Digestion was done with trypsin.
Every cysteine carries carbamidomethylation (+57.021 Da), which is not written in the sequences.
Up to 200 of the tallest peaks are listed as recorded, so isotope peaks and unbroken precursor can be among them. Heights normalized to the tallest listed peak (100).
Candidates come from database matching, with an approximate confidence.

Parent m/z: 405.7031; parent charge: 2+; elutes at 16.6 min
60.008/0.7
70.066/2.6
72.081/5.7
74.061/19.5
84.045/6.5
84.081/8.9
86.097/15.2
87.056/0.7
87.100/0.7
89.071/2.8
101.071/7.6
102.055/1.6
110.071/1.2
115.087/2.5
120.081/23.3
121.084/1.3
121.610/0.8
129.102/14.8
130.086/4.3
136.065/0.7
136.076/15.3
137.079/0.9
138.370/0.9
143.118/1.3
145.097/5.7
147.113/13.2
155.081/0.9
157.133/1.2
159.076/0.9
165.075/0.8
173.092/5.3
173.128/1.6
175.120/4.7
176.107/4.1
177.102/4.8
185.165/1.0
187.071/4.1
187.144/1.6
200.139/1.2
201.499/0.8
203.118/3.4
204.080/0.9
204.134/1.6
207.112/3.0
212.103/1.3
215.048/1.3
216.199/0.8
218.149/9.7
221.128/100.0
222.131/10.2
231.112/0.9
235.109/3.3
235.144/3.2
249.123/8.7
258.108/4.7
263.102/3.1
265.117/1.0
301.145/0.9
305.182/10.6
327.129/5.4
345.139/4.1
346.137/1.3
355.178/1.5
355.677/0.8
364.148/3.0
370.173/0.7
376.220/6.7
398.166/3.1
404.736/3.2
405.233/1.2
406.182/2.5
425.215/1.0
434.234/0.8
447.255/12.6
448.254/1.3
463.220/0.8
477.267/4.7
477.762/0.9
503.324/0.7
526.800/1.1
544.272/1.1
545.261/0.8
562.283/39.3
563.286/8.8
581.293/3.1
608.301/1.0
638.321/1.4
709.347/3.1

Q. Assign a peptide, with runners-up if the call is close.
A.
  TFDAASAK 0.99

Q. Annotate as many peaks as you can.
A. y1 = 147.113, y2 = 218.149, y3 = 305.182, y4 = 376.220, y5 = 447.255, y6 = 562.283, y7 = 709.347, y7^2 = 355.178, b2 = 249.123, b3 = 364.148, y1-H2O = 129.102, y1-NH3 = 130.086, y2-H2O = 200.139, y6-H2O = 544.272, y6-NH3 = 545.261, b2-H2O = 231.112, b3-H2O = 346.137, a1 = 74.061, a2 = 221.128, internal AS = 159.076, internal DA = 187.071, internal FD-CO = 235.109, internal DAA = 258.108, internal FD = 263.102, internal DAAS = 345.139, immonium K-NH3 = 84.081, immonium F = 120.081, immonium F+i = 121.084, a2+i = 222.131, y7^2+i = 355.677, y5+i = 448.254, y6+i = 563.286

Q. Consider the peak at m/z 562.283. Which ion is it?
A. m/z 562.283 = y6; the last 6 residues (DAASAK), charge 1+.

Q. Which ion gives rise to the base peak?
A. Assignment for m/z 221.128: a2, i.e. the first 2 residues (TF), charge 1+, minus CO.

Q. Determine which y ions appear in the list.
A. y1, y2, y3, y4, y5, y6 and y7.